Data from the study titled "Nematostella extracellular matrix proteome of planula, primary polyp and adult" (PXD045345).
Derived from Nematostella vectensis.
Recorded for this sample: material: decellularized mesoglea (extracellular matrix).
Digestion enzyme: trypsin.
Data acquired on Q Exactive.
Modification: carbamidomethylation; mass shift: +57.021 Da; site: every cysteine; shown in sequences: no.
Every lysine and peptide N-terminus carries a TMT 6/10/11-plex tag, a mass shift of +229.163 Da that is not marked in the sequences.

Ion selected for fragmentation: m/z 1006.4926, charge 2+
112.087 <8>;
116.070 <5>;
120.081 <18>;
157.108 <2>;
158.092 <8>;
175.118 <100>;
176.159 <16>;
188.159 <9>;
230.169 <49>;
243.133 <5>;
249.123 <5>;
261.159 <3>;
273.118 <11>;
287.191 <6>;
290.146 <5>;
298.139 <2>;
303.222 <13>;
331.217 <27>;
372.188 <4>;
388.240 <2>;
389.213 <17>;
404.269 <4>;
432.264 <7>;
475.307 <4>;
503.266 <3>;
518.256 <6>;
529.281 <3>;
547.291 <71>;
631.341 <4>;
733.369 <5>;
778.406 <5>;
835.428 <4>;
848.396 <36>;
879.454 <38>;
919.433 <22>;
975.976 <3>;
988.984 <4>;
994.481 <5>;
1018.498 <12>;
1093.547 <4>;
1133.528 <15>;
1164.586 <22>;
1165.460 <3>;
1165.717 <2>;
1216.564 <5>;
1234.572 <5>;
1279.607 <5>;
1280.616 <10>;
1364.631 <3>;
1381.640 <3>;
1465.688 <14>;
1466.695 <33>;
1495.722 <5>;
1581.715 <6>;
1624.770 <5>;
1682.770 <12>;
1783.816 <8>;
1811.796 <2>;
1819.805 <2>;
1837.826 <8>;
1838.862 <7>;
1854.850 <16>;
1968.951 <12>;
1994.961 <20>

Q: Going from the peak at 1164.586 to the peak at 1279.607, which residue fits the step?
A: Spacing 115.021 -> aspartate (D), residue mass 115.027.

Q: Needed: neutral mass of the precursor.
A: Applying (m/z − 1.00728) × 2 yields 2010.971 Da.

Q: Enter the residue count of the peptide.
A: The peptide has 15 residues.

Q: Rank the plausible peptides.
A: TTDWDAVDTFIEVDR
Assignment confidence: 99%

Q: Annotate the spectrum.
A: 112.087 [immonium R-NH3] | 120.081 [immonium F] | 157.108 [y1-H2O] | 158.092 [y1-NH3] | 175.118 [y1] | 230.169 [whole tag] | 243.133 [internal-IE] | 249.123 [internal-TF] | 261.159 [internal-FI] | 273.118 [y2-NH3] | 290.146 [y2] | 303.222 [a1] | 331.217 [b1] | 372.188 [y3-NH3] | 389.213 [y3] | 404.269 [a2] | 432.264 [b2] | 518.256 [y4] | 529.281 [b3-H2O] | 547.291 [b3] | 631.341 [y5] | 733.369 [b4] | 778.406 [y6] | 848.396 [b5] | 879.454 [y7] | 919.433 [b6] | 994.481 [y8] | 1018.498 [b7] | 1093.547 [y9] | 1133.528 [b8] | 1164.586 [y10] | 1216.564 [b9-H2O] | 1234.572 [b9] | 1279.607 [y11] | 1381.640 [b10] | 1465.688 [y12]

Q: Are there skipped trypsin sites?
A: None were missed.

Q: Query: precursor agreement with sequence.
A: Calc. m/z 1006.4941, error -1.5 ppm.

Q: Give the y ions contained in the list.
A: y1, y2, y3, y4, y5, y6, y7, y8, y9, y10, y11 and y12.

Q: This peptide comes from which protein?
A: Deoxyribodipyrimidine photo-lyase (NEMVEDRAFT_v1g163561, A7RWM4), residues 125 to 139.